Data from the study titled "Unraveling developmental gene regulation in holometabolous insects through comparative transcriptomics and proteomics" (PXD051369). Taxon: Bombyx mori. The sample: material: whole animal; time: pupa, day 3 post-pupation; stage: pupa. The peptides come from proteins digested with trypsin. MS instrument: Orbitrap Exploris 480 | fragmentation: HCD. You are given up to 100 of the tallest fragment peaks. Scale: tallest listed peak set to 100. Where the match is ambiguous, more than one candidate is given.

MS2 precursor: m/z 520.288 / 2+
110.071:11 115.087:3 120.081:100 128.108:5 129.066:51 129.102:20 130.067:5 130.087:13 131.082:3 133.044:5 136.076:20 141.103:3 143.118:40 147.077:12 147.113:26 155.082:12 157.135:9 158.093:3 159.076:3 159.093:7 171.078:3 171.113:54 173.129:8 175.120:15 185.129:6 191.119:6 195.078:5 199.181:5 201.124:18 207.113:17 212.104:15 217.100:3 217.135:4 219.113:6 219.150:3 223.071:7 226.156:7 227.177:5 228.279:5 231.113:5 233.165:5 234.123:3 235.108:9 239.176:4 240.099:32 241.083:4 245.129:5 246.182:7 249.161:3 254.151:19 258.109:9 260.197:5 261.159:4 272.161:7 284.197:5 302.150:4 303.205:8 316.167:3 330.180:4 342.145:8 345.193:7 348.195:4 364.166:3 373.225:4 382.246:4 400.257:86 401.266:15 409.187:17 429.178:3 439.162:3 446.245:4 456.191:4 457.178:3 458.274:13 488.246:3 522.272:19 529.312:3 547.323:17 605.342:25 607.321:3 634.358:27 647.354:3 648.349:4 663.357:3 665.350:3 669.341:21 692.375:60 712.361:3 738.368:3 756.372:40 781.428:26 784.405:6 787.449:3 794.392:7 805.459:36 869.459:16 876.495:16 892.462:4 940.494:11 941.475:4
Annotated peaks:
m/z 175.12: y1 +R
m/z 409.19: y3 +SM(+15.99)
m/z 522.27: y4 +I
m/z 669.34: y5 +F
m/z 756.37: y6 +S
m/z 869.46: y7 +L
m/z 940.49: y8 +A
m/z 171.11: b2 +VA
m/z 284.20: b3 +L
m/z 158.09: y1-NH3
m/z 458.27: y4-CH4SO
m/z 605.34: y5-CH4SO
m/z 692.38: y6-CH4SO
m/z 738.37: y6-H2O
m/z 805.46: y7-CH4SO
m/z 876.50: y8-CH4SO
m/z 143.12: a2
m/z 254.15: int. ALS-H2O
m/z 272.16: int. ALS
m/z 330.18: int. LSF-H2O
m/z 348.20: int. LSF
m/z 120.08: Imm-F
Best hit: VALSFISM(+15.99)R (90%)
Modifications: oxidation on M8
Explained intensity: 43%
Source protein: Aminopeptidase N-11 (101737010, I3VR82)
Protein positions: 876-884
Observed mass: 1038.561 Da
Order taken from the database: S7-M8
Another precursor seems to contribute: EQFSFPGVK/2 at m/z 519.77, with y1 147.11, y2 246.18, b2 258.11, y3 303.21, y4 400.26, y5 547.32, y6 634.36, y7 781.43